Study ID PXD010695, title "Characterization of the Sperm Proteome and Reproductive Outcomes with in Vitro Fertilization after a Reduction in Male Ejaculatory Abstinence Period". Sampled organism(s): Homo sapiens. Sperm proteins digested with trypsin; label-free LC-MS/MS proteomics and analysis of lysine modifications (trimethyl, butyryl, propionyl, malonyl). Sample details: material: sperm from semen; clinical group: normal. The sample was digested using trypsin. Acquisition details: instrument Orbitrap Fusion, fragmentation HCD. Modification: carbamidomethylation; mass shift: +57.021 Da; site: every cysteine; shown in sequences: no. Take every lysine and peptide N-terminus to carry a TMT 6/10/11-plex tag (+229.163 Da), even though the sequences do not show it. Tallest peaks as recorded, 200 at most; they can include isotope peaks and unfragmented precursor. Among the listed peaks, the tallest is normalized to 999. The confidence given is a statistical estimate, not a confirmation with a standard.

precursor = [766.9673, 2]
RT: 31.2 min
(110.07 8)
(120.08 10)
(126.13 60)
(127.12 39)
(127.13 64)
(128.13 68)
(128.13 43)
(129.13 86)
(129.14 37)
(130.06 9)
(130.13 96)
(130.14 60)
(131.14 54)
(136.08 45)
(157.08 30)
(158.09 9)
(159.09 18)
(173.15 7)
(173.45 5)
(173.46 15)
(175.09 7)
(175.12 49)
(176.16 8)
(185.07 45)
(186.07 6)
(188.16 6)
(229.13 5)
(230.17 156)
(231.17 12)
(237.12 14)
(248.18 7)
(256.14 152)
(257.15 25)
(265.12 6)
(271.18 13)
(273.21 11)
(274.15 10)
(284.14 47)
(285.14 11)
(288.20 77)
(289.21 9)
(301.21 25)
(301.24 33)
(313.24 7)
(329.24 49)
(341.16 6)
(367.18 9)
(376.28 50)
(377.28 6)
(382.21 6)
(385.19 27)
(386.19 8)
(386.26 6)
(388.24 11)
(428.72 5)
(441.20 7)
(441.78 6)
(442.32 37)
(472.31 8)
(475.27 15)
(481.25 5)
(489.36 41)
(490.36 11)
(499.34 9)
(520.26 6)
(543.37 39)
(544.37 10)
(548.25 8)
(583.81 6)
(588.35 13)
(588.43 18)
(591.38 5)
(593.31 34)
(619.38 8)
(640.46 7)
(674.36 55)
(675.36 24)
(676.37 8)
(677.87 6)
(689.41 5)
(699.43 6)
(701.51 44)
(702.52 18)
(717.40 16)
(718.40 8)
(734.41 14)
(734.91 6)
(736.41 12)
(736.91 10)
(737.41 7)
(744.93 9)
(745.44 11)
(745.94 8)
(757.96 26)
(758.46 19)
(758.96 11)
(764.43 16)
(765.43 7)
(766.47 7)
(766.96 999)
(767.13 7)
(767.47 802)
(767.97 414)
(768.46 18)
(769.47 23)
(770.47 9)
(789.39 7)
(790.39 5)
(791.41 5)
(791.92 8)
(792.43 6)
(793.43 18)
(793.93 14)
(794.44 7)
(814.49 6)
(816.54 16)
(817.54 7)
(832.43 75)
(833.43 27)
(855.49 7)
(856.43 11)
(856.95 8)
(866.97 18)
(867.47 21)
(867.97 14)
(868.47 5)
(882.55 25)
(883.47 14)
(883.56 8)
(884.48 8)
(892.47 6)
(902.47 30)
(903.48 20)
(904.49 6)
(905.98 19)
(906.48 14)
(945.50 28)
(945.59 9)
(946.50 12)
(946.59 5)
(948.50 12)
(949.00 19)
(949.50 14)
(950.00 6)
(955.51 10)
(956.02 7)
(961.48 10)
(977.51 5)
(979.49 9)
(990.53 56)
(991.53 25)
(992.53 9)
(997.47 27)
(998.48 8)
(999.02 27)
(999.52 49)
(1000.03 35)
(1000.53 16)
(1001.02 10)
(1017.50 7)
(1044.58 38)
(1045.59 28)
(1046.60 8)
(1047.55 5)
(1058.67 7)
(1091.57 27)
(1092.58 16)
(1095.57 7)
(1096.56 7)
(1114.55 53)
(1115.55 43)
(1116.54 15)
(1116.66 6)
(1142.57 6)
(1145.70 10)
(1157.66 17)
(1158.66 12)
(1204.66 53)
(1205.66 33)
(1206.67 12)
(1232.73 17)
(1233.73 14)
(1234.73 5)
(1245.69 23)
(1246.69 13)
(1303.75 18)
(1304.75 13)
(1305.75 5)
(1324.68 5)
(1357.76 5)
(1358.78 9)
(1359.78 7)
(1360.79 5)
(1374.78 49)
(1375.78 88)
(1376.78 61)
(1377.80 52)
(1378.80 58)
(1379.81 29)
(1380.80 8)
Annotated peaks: 376.28 is y1, 489.36 is y2, 588.43 is y3, 701.51 is y4, 816.54 is y5, 945.59 is y6, 1058.67 is y7, 1145.70 is y8, 1232.73 is y9, 301.21 is b1, 388.24 is b2, 475.27 is b3, 588.35 is b4, 717.40 is b5, 832.43 is b6, 1044.58 is b8, 1157.66 is b9, 273.21 is a1, 689.41 is a5, 757.96 is precursor-H2O++, 230.17 is tag ion, 126.13 is reporter ion, 127.12 is reporter ion, 127.13 is reporter ion, 128.13 is reporter ion, 128.13 is reporter ion, 129.13 is reporter ion, 129.14 is reporter ion, 130.13 is reporter ion, 130.14 is reporter ion, 131.14 is reporter ion, 231.17 is tag ion iso1, 377.28 is y1 iso1, 490.36 is y2 iso1, 702.52 is y4 iso1, 718.40 is b5 iso1, 758.46 is precursor-H2O++ iso1, 758.96 is precursor-H2O++ iso2, 817.54 is y5 iso1, 833.43 is b6 iso1, 946.59 is y6 iso1, 1045.59 is b8 iso1, 1046.60 is b8 iso2, 1158.66 is b9 iso1, 1233.73 is y9 iso1, 1234.73 is y9 iso2
Potential peptides:
* ASSLEDLVLK	0.99
Modifications: only the fixed ones; Share of listed intensity explained: 22%; Cleavages seen: 9 of 9; Protein's organism: Homo sapiens; Order not shown by the fragments: none
Looks chimeric with: VLTPELYAELR [z=2] - 175.12 is y1, 288.20 is y2, 442.32 is b2, 543.37 is b3, 764.43 is y6, 769.47 is b5, 882.55 is b6, 990.53 is y8, 1091.57 is y9, 1204.66 is y10, 1245.69 is b9, 1358.78 is b10